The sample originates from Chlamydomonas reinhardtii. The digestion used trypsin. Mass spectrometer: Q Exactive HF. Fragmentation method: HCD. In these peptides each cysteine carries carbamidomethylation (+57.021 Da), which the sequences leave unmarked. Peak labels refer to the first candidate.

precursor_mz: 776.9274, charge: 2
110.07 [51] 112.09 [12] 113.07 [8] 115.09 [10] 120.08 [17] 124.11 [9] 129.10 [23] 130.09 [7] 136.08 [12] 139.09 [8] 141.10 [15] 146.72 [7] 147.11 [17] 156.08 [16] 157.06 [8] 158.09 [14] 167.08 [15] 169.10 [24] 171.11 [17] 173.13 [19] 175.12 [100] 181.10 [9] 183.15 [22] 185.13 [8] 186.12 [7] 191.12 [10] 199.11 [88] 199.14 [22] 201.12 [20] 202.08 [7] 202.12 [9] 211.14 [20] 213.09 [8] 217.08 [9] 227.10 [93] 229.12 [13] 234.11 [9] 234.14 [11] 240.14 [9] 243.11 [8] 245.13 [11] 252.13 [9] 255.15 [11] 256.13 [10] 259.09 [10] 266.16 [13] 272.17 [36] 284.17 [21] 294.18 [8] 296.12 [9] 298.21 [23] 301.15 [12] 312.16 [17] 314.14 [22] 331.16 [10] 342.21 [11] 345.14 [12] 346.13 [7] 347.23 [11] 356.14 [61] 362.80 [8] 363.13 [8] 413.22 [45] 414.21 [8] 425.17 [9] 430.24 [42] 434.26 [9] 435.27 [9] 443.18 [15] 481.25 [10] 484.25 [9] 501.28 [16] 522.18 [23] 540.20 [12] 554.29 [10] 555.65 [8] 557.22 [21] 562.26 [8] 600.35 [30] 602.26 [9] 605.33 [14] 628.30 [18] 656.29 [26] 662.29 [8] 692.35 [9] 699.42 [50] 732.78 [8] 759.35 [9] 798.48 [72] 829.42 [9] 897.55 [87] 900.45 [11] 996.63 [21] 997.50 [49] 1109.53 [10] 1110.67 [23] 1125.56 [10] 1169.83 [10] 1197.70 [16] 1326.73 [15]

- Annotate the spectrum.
  - 112.09: R-NH3 immonium
- 141.10: internal AP-CO
- 158.09: y1-NH3
- 169.10: internal AP
- 171.11: internal VA
- 175.12: y1
- 199.11: a2
- 199.14: internal VV
- 202.08: internal SN
- 217.08: internal ES
- 227.10: b2
- 240.14: internal APA
- 245.13: y2-NH3
- 256.13: internal PAS
- 259.09: internal EE
- 298.21: internal VVV
- 301.15: internal SNV
- 356.14: b3
- 413.22: y4-NH3
- 425.17: b4-H2O
- 430.24: y4
- 443.18: b4
- 484.25: y5-NH3
- 501.28: y5
- 540.20: b5-NH3
- 557.22: b5
- 600.35: y6
- 628.30: a6
- 656.29: b6
- 699.42: y7
- 798.48: y8
- 897.55: y9
- 996.63: y10
- 1110.67: y11
- 1197.70: y12
- 1326.73: y13

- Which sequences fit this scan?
  - PEESNVVVVVAPASR (prob. 0.99)

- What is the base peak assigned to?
  m/z 175.12 is due to y1, that is, the last residue (R), charge 1+.

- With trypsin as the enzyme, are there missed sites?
  Zero missed sites.